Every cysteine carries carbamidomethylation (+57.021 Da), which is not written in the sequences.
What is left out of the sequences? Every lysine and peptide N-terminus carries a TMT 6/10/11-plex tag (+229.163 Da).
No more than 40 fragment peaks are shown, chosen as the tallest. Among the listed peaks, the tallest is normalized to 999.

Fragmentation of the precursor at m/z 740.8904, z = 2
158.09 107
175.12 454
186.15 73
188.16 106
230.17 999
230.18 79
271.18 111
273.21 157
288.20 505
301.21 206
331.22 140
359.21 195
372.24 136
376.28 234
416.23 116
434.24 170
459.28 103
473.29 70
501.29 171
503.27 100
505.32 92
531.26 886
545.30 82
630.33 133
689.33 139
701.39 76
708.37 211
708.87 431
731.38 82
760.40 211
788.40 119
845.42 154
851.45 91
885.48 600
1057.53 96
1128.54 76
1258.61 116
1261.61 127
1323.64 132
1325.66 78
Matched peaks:
230.17 intact tag
273.21 a1+
301.21 b1+
372.24 b2+
376.28 y1+
473.29 a3+
501.29 b3+
505.32 y2+
630.33 b4+
731.38 b5+
845.42 b6+
851.45 y5+
ID: AAEETNMEK, probability 99%
Mods: only the fixed ones; Chemical formula: C56[13C]8H107N13[15N]2O22S; Error: +1.2 ppm; Matched intensity: 31%; Backbone bonds with an ion: 8 of 8; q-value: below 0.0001; Protein: LIM domain and actin-binding protein 1 (LIMA1, Q9UHB6); Position in protein: 44-52; Order not fixed by the main ion series: none

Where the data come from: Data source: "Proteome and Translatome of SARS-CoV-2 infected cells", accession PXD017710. Source species: Homo sapiens. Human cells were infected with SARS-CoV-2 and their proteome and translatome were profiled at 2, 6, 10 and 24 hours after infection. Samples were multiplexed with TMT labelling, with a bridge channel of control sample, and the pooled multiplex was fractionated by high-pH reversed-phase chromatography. Enzyme: trypsin. Mass spectrometer: Q Exactive HF. Fragmentation method: HCD.